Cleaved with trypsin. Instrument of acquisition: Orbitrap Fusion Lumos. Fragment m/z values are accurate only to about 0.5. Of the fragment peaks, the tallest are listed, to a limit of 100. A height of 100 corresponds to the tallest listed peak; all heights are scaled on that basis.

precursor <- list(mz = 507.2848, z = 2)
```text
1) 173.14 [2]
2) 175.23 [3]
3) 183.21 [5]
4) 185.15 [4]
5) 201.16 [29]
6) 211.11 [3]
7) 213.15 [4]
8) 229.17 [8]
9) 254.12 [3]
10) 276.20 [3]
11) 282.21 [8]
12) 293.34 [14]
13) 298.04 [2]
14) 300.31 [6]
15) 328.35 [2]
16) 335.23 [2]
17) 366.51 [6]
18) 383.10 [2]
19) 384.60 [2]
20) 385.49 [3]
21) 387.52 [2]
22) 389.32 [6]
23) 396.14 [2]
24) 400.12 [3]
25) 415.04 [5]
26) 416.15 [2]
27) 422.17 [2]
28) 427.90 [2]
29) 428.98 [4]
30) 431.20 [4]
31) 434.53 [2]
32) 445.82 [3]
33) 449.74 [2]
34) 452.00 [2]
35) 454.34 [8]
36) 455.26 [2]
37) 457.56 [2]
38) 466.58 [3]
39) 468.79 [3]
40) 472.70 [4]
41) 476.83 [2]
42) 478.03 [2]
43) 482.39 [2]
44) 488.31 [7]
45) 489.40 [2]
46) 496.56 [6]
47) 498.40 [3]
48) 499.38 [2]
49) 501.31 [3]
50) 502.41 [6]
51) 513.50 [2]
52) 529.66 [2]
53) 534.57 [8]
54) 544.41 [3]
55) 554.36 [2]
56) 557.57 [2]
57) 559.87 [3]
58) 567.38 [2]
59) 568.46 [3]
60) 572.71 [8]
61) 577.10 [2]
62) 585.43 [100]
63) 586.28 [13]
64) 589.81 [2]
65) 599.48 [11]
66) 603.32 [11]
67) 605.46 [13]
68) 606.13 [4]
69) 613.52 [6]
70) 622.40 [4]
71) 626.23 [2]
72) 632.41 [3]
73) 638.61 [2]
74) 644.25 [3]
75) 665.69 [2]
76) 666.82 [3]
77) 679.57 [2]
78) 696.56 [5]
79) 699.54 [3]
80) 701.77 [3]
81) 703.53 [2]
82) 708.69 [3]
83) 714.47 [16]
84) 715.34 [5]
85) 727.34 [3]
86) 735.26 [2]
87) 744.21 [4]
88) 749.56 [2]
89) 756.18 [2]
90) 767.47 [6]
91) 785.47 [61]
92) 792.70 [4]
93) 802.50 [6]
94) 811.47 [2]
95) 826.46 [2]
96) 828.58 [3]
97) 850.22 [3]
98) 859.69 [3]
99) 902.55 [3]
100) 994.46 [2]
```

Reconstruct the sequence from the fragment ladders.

The precursor m/z of 507.2848 at charge 2+ translates to a neutral mass of 1012.555 Da.

y ladder (C-terminus first), start = water + proton (19.018):
y1 175.23: +156.21 = R
y2 276.20: +100.97 = T
y3 389.32: +113.12 = L/I
y4 488.31: +98.99 = V
y5 585.43: +97.12 = P
y6 714.47: +129.04 = E
y7 785.47: +71.00 = A
Remainder from the last y ion to MH+: 228.09 = possibly D + L/I, or E + V, or M + P, or N + N

That gives [gap 228.09]AEPVLTR; these steps do not settle the rest. L stands for leucine or isoleucine, which have the same mass.

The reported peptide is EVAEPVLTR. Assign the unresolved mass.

EV accounts for the 228.09 gap (calc. 228.111).
The peptide's calculated mass is 1012.555 Da.

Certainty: 99%
Assignments: y1+ +R (175.23) | y2+ +T (276.20) | y3+ +L (389.32) | y4+ +V (488.31) | y5+ +P (585.43) | y5++ (293.34) | y6+ +E (714.47) | y7+ +A (785.47) | b2+ +EV (229.17) | y5-H2O+ (567.38) | y7-H2O+ (767.47) | b2-H2O+ (211.11) | b3-H2O+ (282.21) | a2+ (201.16) | y4+ 13C (489.40) | y5+ 13C (586.28) | y6+ 13C (715.34)